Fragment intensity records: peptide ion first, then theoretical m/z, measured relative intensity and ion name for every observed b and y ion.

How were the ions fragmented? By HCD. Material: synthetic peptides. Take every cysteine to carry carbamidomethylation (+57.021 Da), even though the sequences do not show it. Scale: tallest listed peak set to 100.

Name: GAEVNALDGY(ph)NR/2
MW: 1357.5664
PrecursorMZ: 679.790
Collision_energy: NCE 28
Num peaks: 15
129.066 26 b2
175.119 6 y1
258.108 57 b3
289.162 3 y2
357.177 13 b4
471.220 2 b5
532.192 5 y3
542.257 12 b6
551.240 3 y9^2
589.213 52 y4
704.240 85 y5
817.324 84 y6
888.361 63 y7
1002.404 100 y8
1101.472 22 y9

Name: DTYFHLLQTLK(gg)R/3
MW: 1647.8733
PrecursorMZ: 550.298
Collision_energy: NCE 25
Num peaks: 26
175.119 3 y1
217.082 26 b2
265.674 2 y3^2
316.198 8 y4^2
380.145 2 b3
380.227 4 y5^2
389.182 2 b6^2
417.257 20 y2
436.769 2 y6^2
445.724 4 b7^2
509.753 8 b8^2
530.341 15 y3
560.277 5 b9^2
561.841 18 y8^2
631.389 40 y4
635.375 33 y9^2
664.273 3 b5
716.907 100 y10^2
759.447 19 y5
767.430 3 y11^2
777.357 12 b6
872.531 4 y6
890.441 14 b7
985.615 5 y7
1018.499 6 b8
1119.547 3 b9

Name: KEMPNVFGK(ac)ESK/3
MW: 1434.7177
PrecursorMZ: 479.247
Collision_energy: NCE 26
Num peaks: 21
147.113 5 y1
234.145 8 y2
258.145 2 b2
267.150 1 y4^2
295.661 4 y5^2
300.644 7 b5^2
350.178 4 b6^2
363.187 5 y3
369.195 24 y6^2
389.185 21 b3
418.729 2 y7^2
452.223 1 b8^2
486.238 5 b4
524.277 4 y9^2
533.293 7 y4
590.314 100 y5
600.281 74 b5
699.349 48 b6
737.383 78 y6
836.451 5 y7
846.418 2 b7

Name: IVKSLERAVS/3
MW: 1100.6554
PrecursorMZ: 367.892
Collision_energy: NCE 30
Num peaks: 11
106.050 24 y1
213.160 7 b2
413.761 3 b7^2
432.257 7 y4
445.259 28 y8^2
449.279 3 b8^2
494.793 10 y9^2
561.299 13 y5
674.383 18 y6
761.415 100 y7
889.510 5 y8

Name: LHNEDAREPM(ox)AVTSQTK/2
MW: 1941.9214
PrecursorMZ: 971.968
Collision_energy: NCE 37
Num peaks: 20
147.113 15 y1
248.160 40 y2
251.150 100 b2
365.193 12 b3
376.219 7 y3
463.251 26 y4
494.236 8 b4
564.299 34 y5
605.269 14 b10^2
609.263 15 b5
640.788 19 b11^2
663.367 7 y6
690.322 13 b12^2
734.404 6 y7
836.401 11 b7
898.915 7 b16^2
915.426 7 y16^2
965.444 20 b8
1334.673 5 y12
1379.637 9 b12

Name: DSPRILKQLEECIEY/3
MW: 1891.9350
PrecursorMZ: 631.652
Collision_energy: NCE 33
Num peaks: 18
182.081 100 y1
203.066 5 b2
311.124 4 y2
456.220 5 b4
469.775 3 b8^2
526.317 3 b9^2
569.304 6 b5
590.838 5 b10^2
655.359 12 b11^2
682.388 33 b6
735.375 25 b12^2
791.917 8 b13^2
810.483 6 b7
856.438 9 b14^2
938.542 4 b8
1051.626 3 b9
1180.668 2 b10
1309.711 1 b11

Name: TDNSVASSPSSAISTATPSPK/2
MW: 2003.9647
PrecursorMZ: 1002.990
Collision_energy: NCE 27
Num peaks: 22
147.113 4 y1
217.082 4 b2
244.166 7 y2
331.125 4 b3
418.157 12 b4
428.250 16 y4
517.225 14 b5
529.298 9 y5
588.262 4 b6
622.330 5 y13^2
675.294 4 b7
762.326 5 b8
788.415 16 y8
894.952 5 y19^2
901.499 6 y9
1059.568 4 y11
1146.600 6 y12
1243.653 100 y13
1330.685 34 y14
1417.717 42 y15
1488.754 59 y16
1587.822 9 y17

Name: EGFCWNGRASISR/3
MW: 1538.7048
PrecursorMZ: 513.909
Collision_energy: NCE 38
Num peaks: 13
175.119 31 y1
187.071 8 b2
262.151 6 y2
345.206 1 y6^2
373.717 21 y7^2
375.235 4 y3
430.738 52 y8^2
462.267 9 y4
523.778 100 y9^2
533.304 15 y5
603.793 82 y10^2
677.328 15 y11^2
705.838 14 y12^2

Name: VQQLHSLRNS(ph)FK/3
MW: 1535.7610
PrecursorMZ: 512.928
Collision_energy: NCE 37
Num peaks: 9
147.113 100 y1
228.134 52 b2
294.181 21 y2
356.193 13 b3
534.753 9 y8^2
606.336 32 b5
806.452 7 b7
931.440 12 y7
1068.499 8 y8

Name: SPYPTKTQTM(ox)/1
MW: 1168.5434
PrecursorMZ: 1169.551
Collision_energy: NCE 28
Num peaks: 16
185.092 2 b2
267.101 2 y2
348.155 7 b3
395.159 3 y3
445.208 4 b4
496.207 4 y4
546.256 7 b5
624.302 20 y5
674.351 48 b6
725.350 3 y6
775.398 35 b7
822.403 100 y7
903.457 42 b8
985.466 26 y8
1004.505 35 b9
1082.519 6 y9

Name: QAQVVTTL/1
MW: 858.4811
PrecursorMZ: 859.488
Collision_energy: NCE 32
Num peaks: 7
200.103 27 b2
233.150 6 y2
328.162 100 b3
334.197 4 y3
427.230 65 b4
526.298 18 b5
627.346 3 b6

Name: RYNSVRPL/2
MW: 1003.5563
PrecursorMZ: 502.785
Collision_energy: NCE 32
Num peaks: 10
132.102 9 y1
229.155 63 y2
385.256 4 y3
388.712 100 b6^2
437.238 8 b7^2
521.247 19 b4
571.356 8 y5
620.315 22 b5
685.399 25 y6
848.462 34 y7

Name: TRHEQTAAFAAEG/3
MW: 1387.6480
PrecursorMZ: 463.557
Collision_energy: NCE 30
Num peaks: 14
205.082 3 y2
276.119 2 y3
326.662 2 b5^2
377.186 9 b6^2
412.704 31 b7^2
448.223 100 b8^2
521.757 42 b9^2
557.275 28 b10^2
592.794 4 b11^2
652.316 2 b5
824.401 2 b7
895.438 22 b8
1042.506 4 b9
1113.544 2 b10